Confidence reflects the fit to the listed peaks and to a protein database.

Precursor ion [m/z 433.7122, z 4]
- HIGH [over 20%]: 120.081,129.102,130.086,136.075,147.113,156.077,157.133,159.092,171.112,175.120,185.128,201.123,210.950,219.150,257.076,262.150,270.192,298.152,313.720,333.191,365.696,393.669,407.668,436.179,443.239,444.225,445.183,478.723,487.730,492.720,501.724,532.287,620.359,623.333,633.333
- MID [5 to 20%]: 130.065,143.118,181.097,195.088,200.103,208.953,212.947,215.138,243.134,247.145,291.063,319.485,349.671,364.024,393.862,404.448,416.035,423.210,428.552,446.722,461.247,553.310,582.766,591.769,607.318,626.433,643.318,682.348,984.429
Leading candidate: EFM(ox)DRHGIPTAQWK (confidence 99%)
PTMs: oxidation on M3
Formula: C77H114N22O22S
Monoisotopic mass: 1730.8199 Da
Precursor mass error: -0.1 ppm
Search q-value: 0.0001
Protein's organism: Homo sapiens
Observed mass: 1730.820 Da
Peak identities: 120.081 [imm F]; 129.102 [y1-H2O]; 130.086 [y1-NH3]; 147.113 [y1]; 159.092 [imm W]; 333.191 [y2]; 365.696 [y6²⁺]; 407.668 [b6-H2O²⁺]; 436.179 [b7-H2O²⁺]; 443.239 [y3-H2O]; 444.225 [y3-NH3]; 445.183 [b7²⁺]; 461.247 [y3]; 492.720 [b8-H2O²⁺]; 501.724 [b8²⁺]; 532.287 [y4]; 591.769 [b10-H2O²⁺]; 633.333 [y5]; 984.429 [b8-H2O]

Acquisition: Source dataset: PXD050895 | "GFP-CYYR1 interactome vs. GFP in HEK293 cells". This sample is of Homo sapiens origin. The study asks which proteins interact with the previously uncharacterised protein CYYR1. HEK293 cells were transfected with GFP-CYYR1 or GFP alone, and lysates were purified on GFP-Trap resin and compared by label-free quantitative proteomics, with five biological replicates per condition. Experimental condition: strain: HEK293; material: cell lysate; extract: GFP-Trap affinity pull-down. The protease used was trypsin. Spectra were recorded on Q Exactive HF-X using HCD fragmentation.